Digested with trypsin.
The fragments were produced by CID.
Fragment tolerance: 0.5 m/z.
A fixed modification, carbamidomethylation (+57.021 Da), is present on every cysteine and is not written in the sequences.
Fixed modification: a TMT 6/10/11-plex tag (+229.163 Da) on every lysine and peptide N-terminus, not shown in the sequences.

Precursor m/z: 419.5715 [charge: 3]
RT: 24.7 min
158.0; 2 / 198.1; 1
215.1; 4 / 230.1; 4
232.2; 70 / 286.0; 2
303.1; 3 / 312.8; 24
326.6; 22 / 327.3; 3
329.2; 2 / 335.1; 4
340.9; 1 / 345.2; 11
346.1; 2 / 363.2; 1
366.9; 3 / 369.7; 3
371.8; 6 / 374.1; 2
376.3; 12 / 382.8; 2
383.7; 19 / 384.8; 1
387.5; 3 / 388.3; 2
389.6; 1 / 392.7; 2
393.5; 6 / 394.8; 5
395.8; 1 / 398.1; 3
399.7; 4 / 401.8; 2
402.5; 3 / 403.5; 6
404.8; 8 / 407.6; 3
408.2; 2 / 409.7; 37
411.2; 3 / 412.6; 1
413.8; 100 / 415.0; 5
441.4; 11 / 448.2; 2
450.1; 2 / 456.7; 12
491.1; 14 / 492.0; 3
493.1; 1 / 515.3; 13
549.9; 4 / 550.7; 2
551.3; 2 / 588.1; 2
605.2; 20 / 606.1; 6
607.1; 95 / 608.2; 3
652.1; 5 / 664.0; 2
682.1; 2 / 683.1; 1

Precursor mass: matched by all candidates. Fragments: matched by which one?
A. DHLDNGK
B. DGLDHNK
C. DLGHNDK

Answer: C
Count of matched b and y ions: 6 for A, 7 for B and 12 for C.

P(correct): 95%
Annotation:
376.3 → y1
491.1 → y2
605.2 → y3
371.8 → y4++
456.7 → y6++
345.2 → b1
515.3 → b3
326.6 → b4++
383.7 → b5++
441.4 → b6++
413.8 → parent-H2O+++
492.0 → y2 13C
606.1 → y3 13C